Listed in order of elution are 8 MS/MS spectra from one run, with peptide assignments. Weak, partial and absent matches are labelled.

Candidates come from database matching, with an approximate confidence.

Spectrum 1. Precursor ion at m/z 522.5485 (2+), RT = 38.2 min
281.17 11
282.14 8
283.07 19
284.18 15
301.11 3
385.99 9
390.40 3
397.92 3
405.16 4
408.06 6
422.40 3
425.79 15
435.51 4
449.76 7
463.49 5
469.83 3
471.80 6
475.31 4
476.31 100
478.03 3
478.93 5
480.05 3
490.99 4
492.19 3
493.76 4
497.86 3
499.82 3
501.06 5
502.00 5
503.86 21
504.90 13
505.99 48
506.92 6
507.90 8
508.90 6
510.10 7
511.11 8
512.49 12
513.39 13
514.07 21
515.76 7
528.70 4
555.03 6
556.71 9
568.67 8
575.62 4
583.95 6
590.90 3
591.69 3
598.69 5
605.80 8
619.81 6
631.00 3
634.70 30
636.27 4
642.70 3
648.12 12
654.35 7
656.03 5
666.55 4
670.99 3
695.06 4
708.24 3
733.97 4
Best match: unknown

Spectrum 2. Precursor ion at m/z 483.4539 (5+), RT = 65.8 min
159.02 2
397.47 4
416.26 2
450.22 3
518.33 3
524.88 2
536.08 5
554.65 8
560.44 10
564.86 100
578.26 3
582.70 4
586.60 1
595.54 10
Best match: SADATHVAPSESAPEKPAPKPTPK (90%)
Explained intensity: 16% | Cleavages seen: 5 of 23 | Residues whose order the peaks leave open: S1-A2, D3-V7, P9-E11, S12-A13, P14-K24
Marked peaks:
159.02 2 b2
397.47 4 ?
416.26 2 ?
450.22 3 y13+++
518.33 3 ?
524.88 2 ?
536.08 5 ?
554.65 8 y16+++
560.44 10 ?
564.86 100 ?
578.26 3 y17+++
582.70 4 ?
586.60 1 ?
595.54 10 y11++

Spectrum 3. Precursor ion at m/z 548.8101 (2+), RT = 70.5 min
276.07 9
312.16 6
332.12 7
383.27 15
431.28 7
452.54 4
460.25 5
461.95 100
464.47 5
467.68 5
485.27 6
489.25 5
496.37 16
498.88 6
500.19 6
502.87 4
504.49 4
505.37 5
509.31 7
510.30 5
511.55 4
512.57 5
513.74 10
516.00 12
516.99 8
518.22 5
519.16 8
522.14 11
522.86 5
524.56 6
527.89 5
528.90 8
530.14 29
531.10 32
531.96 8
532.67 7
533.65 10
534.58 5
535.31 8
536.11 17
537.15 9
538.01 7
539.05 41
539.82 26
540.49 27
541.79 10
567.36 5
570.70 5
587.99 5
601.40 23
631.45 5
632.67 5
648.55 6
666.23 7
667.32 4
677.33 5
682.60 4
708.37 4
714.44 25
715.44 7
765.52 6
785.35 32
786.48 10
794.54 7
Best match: SSHAIAVVGQK (99%)
Explained intensity: 41% | Cleavages seen: 7 of 10 | Residues whose order the peaks leave open: G9-K11
Marked peaks:
276.07 9 ?
312.16 6 b3
332.12 7 y3
383.27 15 b4
431.28 7 y4
452.54 4 ?
460.25 5 ?
461.95 100 y9++
464.47 5 ?
467.68 5 ?
485.27 6 ?
489.25 5 ?
496.37 16 b5
498.88 6 ?
500.19 6 ?
502.87 4 ?
504.49 4 ?
505.37 5 ?
509.31 7 ?
510.30 5 ?
511.55 4 ?
512.57 5 ?
513.74 10 ?
516.00 12 ?
516.99 8 ?
518.22 5 ?
519.16 8 ?
522.14 11 ?
522.86 5 ?
524.56 6 ?
527.89 5 ?
528.90 8 ?
530.14 29 y5
531.10 32 ?
531.96 8 ?
532.67 7 ?
533.65 10 ?
534.58 5 ?
535.31 8 ?
536.11 17 ?
537.15 9 ?
538.01 7 ?
539.05 41 ?
539.82 26 ?
540.49 27 ?
541.79 10 ?
567.36 5 b6
570.70 5 ?
587.99 5 ?
601.40 23 y6
631.45 5 ?
632.67 5 ?
648.55 6 ?
666.23 7 b7
667.32 4 ?
677.33 5 ?
682.60 4 ?
708.37 4 ?
714.44 25 y7
715.44 7 y7 isotope
765.52 6 b8
785.35 32 y8
786.48 10 y8 isotope
794.54 7 ?

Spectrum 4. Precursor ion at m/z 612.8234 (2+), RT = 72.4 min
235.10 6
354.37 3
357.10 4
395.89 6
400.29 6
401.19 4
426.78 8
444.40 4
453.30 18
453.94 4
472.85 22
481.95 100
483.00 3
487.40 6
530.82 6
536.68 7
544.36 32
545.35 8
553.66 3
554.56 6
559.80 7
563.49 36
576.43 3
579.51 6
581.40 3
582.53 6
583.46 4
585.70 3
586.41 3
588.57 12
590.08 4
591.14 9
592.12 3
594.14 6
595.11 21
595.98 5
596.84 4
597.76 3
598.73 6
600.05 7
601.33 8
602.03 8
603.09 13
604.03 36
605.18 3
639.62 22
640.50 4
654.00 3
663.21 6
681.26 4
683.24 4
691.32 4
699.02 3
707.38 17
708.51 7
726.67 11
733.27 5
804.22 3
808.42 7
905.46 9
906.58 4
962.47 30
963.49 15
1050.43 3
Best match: VYGPTYGSPKR (99%)
Explained intensity: 59% | Cleavages seen: 9 of 10 | Residues whose order the peaks leave open: P9-K10
Marked peaks:
235.10 6 a2
354.37 3 ?
357.10 4 ?
395.89 6 ?
400.29 6 y3
401.19 4 ?
426.78 8 ?
444.40 4 ?
453.30 18 y8++
453.94 4 ?
472.85 22 y9-H2O++
481.95 100 y9++
483.00 3 ?
487.40 6 y4
530.82 6 ?
536.68 7 ?
544.36 32 y5
545.35 8 y5 isotope
553.66 3 ?
554.56 6 ?
559.80 7 ?
563.49 36 y10++
576.43 3 ?
579.51 6 ?
581.40 3 ?
582.53 6 ?
583.46 4 ?
585.70 3 ?
586.41 3 ?
588.57 12 ?
590.08 4 ?
591.14 9 ?
592.12 3 ?
594.14 6 ?
595.11 21 ?
595.98 5 ?
596.84 4 ?
597.76 3 ?
598.73 6 ?
600.05 7 ?
601.33 8 ?
602.03 8 ?
603.09 13 ?
604.03 36 parent-H2O++
605.18 3 ?
639.62 22 ?
640.50 4 ?
654.00 3 ?
663.21 6 b6-H2O
681.26 4 b6
683.24 4 ?
691.32 4 ?
699.02 3 ?
707.38 17 y6
708.51 7 y6 isotope
726.67 11 ?
733.27 5 ?
804.22 3 ?
808.42 7 y7
905.46 9 y8
906.58 4 y8 isotope
962.47 30 y9
963.49 15 y9 isotope
1050.43 3 b10

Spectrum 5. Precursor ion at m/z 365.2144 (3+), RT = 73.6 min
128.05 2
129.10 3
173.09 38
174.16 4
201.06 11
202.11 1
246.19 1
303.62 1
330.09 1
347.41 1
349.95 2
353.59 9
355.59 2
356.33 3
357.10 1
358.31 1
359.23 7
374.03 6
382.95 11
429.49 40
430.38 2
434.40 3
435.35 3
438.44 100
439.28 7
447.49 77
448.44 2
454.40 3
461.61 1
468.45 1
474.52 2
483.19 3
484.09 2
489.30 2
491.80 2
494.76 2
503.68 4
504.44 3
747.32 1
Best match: SIEFKDKVK (85%)
Explained intensity: 70% | Cleavages seen: 4 of 8 | Residues whose order the peaks leave open: F4-V8
Marked peaks:
128.05 2 ?
129.10 3 y1-H2O
173.09 38 a2
174.16 4 ?
201.06 11 b2
202.11 1 ?
246.19 1 ?
303.62 1 ?
330.09 1 ?
347.41 1 ?
349.95 2 ?
353.59 9 ?
355.59 2 ?
356.33 3 y3-H2O
357.10 1 ?
358.31 1 ?
359.23 7 parent-H2O+++
374.03 6 ?
382.95 11 y6++
429.49 40 ?
430.38 2 ?
434.40 3 ?
435.35 3 ?
438.44 100 y7-H2O++
439.28 7 ?
447.49 77 y7++
448.44 2 ?
454.40 3 ?
461.61 1 ?
468.45 1 ?
474.52 2 b8++
483.19 3 ?
484.09 2 ?
489.30 2 ?
491.80 2 ?
494.76 2 ?
503.68 4 y8++
504.44 3 ?
747.32 1 ?

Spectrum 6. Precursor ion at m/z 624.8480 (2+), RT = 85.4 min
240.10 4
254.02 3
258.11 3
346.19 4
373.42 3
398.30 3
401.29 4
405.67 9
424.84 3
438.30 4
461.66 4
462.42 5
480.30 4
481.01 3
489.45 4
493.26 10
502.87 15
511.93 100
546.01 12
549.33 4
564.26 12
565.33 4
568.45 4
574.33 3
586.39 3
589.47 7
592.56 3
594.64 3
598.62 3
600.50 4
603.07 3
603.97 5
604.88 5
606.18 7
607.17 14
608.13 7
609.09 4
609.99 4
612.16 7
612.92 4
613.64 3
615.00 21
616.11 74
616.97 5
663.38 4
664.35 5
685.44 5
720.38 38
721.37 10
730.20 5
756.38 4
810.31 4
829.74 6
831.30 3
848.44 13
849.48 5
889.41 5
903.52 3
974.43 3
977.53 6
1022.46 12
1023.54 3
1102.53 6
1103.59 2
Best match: ASIEKGVAFAQK (90%)
Explained intensity: 41% | Cleavages seen: 10 of 11 | Residues whose order the peaks leave open: A1-S2
Marked peaks:
240.10 4 ?
254.02 3 ?
258.11 3 y2-NH3
346.19 4 y3
373.42 3 ?
398.30 3 ?
401.29 4 b4
405.67 9 ?
424.84 3 ?
438.30 4 ?
461.66 4 ?
462.42 5 ?
480.30 4 ?
481.01 3 ?
489.45 4 ?
493.26 10 y4
502.87 15 ?
511.93 100 ?
546.01 12 y10++
549.33 4 ?
564.26 12 y5
565.33 4 y5 isotope
568.45 4 ?
574.33 3 ?
586.39 3 b6
589.47 7 ?
592.56 3 ?
594.64 3 ?
598.62 3 ?
600.50 4 ?
603.07 3 ?
603.97 5 ?
604.88 5 ?
606.18 7 ?
607.17 14 ?
608.13 7 ?
609.09 4 ?
609.99 4 ?
612.16 7 ?
612.92 4 ?
613.64 3 ?
615.00 21 ?
616.11 74 parent-H2O++
616.97 5 ?
663.38 4 y6
664.35 5 ?
685.44 5 b7
720.38 38 y7
721.37 10 y7 isotope
730.20 5 ?
756.38 4 b8
810.31 4 ?
829.74 6 ?
831.30 3 ?
848.44 13 y8
849.48 5 y8 isotope
889.41 5 ?
903.52 3 b9
974.43 3 b10
977.53 6 y9
1022.46 12 ?
1023.54 3 ?
1102.53 6 b11
1103.59 2 b11 isotope

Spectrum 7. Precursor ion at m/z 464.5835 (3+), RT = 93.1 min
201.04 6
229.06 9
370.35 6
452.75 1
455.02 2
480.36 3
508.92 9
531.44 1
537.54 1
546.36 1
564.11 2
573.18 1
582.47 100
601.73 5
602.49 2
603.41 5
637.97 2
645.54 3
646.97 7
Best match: VEFGPSQPFKGAK (90%)
Explained intensity: 79% | Cleavages seen: 4 of 12 | Residues whose order the peaks leave open: P5-K13
Marked peaks:
201.04 6 ?
229.06 9 b2
370.35 6 ?
452.75 1 ?
455.02 2 ?
480.36 3 y9++
508.92 9 y10++
531.44 1 ?
537.54 1 ?
546.36 1 ?
564.11 2 ?
573.18 1 ?
582.47 100 y11++
601.73 5 ?
602.49 2 ?
603.41 5 ?
637.97 2 y12-H2O++
645.54 3 ?
646.97 7 y12++

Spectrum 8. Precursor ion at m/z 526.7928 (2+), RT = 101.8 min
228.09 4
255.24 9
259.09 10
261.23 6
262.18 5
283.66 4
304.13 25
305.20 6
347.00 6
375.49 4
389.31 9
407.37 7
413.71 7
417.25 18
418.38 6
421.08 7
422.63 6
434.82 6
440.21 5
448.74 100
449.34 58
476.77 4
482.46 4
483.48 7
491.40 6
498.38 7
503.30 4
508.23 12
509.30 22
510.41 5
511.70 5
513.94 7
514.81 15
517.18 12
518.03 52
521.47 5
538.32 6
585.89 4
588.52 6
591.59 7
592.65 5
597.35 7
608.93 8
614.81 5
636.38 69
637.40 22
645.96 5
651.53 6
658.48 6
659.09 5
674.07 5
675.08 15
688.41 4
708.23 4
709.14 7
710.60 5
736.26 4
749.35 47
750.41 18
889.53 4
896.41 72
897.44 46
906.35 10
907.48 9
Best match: GVFIDGGFLK (95%)
Explained intensity: 57% | Cleavages seen: 5 of 9 | Residues whose order the peaks leave open: G1-V2, D5-G7, F8-L9
Marked peaks:
228.09 4 ?
255.24 9 ?
259.09 10 ?
261.23 6 ?
262.18 5 ?
283.66 4 ?
304.13 25 b3
305.20 6 ?
347.00 6 ?
375.49 4 ?
389.31 9 a4 or y3-H2O
407.37 7 y3
413.71 7 ?
417.25 18 b4
418.38 6 b4 isotope
421.08 7 ?
422.63 6 ?
434.82 6 ?
440.21 5 ?
448.74 100 y8++
449.34 58 ?
476.77 4 ?
482.46 4 ?
483.48 7 ?
491.40 6 ?
498.38 7 ?
503.30 4 y5-H2O
508.23 12 ?
509.30 22 ?
510.41 5 ?
511.70 5 ?
513.94 7 ?
514.81 15 ?
517.18 12 ?
518.03 52 parent-H2O++
521.47 5 ?
538.32 6 ?
585.89 4 ?
588.52 6 ?
591.59 7 ?
592.65 5 ?
597.35 7 ?
608.93 8 ?
614.81 5 ?
636.38 69 y6
637.40 22 y6 isotope
645.96 5 ?
651.53 6 ?
658.48 6 ?
659.09 5 ?
674.07 5 ?
675.08 15 ?
688.41 4 ?
708.23 4 ?
709.14 7 ?
710.60 5 ?
736.26 4 ?
749.35 47 y7
750.41 18 y7 isotope
889.53 4 ?
896.41 72 y8
897.44 46 y8 isotope
906.35 10 b9
907.48 9 ?

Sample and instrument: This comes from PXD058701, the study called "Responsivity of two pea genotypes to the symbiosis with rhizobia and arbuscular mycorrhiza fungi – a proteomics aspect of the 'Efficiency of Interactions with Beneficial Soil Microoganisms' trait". The sample analysed here came from Lathyrus oleraceus. Sample conditions: strain: k-8274 (cv. Vendevil, highly responsive); material: root; treatment: Rhizobium leguminosarum bv. viciae RCAM 1026 + arbuscular mycorrhizal fungi; time: 4 weeks growth; medium: non-sterile soil. Enzymatic digestion was performed using trypsin. Peptides were fragmented with CID and the spectra were recorded on LTQ Orbitrap. Low-resolution MS/MS; allow 0.5 m/z on fragment masses.